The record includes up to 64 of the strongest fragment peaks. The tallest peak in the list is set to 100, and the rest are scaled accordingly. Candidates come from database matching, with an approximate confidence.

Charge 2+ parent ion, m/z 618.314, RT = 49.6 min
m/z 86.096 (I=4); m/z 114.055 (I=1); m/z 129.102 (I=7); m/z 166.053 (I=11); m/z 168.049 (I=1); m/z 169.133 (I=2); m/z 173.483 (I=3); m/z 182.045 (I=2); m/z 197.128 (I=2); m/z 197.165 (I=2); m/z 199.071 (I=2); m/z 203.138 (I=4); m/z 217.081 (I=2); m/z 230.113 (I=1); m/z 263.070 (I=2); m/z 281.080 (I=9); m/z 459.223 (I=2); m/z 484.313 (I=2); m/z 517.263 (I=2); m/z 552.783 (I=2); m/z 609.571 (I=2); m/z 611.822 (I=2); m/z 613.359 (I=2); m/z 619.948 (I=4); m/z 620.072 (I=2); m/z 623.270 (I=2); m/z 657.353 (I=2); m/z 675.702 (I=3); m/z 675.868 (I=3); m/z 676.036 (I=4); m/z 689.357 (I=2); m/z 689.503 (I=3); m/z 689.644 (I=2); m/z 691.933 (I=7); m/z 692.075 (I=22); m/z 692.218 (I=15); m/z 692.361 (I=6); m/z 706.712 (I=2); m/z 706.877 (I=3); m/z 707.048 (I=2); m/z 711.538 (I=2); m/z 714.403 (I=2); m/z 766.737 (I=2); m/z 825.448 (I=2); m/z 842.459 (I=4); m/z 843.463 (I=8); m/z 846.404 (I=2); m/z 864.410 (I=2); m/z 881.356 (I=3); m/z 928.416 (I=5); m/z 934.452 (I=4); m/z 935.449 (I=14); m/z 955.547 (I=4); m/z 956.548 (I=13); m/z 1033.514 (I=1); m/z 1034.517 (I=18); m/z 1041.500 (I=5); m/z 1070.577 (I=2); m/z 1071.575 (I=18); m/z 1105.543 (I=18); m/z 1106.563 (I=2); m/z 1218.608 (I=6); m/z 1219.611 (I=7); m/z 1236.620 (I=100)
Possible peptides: {"KLLEETQLDM(ox)": "highly likely, 90%"}
Modified residues: oxidation on M10
Chemical formula: C52H90N12O20S
Calculated monoisotopic mass: 1234.6115 Da
Share of listed intensity explained: 12%
Bond coverage: 7 of 9
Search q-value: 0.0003
Order not fixed by the main ion series: K1-L3
Fragment ions:
mz,ion
86.10,imm. L/I
166.05,y1
217.08,y2-CH4SO
263.07,y2-H2O
281.08,y2
484.31,b4
613.36,b5
623.27,y5
714.40,b6
842.46,b7
881.36,y7
955.55,b8
1070.58,b9

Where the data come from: Source organism: Homo sapiens. Sample conditions: run type: fraction series; strain: SK-N-MC expressing HLA-A*02:01; material: cells; health: Ewing sarcoma; treatment: untreated; extract: HLA class I peptides (bb7.2 immunoprecipitation); fraction: 1. The samples were not digested with a protease. The spectra were recorded on Orbitrap Fusion.